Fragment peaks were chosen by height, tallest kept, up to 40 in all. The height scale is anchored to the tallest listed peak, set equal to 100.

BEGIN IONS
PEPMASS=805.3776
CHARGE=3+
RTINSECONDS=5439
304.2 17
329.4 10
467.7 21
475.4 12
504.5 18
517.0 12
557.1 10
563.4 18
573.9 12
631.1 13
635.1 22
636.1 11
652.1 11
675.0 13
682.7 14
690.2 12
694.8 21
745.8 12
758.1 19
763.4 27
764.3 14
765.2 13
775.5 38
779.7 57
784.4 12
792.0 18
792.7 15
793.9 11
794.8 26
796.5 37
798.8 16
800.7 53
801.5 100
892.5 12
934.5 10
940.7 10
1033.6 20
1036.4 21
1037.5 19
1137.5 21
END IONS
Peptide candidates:
1) LQGTNC(cam)FLVLMTGSEGAMAEER | 0.90
Molecular formula: C100H164N28O35S3 | Error: +1.4 ppm | Bonds covered: 8 of 21 | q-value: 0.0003 | Neutral mass: 2413.111 Da | Order taken from the database: L1-L8, G13-S14, G16-E20, E21-R22
Fragment matches: 304.2 is y2, 763.4 is y7, 892.5 is y8, 1036.4 is y10, 1137.5 is y11, 635.1 is y12^2+, 934.5 is b8, 1033.6 is b9, 690.2 is b12^2+, 764.3 is y7 iso1

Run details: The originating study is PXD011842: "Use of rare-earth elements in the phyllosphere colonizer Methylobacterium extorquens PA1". Derived from Methylorubrum extorquens PA1. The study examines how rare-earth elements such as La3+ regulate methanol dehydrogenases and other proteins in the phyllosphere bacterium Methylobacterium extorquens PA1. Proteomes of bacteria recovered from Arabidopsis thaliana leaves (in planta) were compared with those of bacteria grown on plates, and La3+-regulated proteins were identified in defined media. The sample: strain: PA1; material: bacterial cells; setting: in planta (Arabidopsis thaliana phyllosphere). Peptides were generated by digestion with trypsin. Instrument and fragmentation method: Orbitrap Fusion, HCD. Fragment m/z values are accurate only to about 0.5.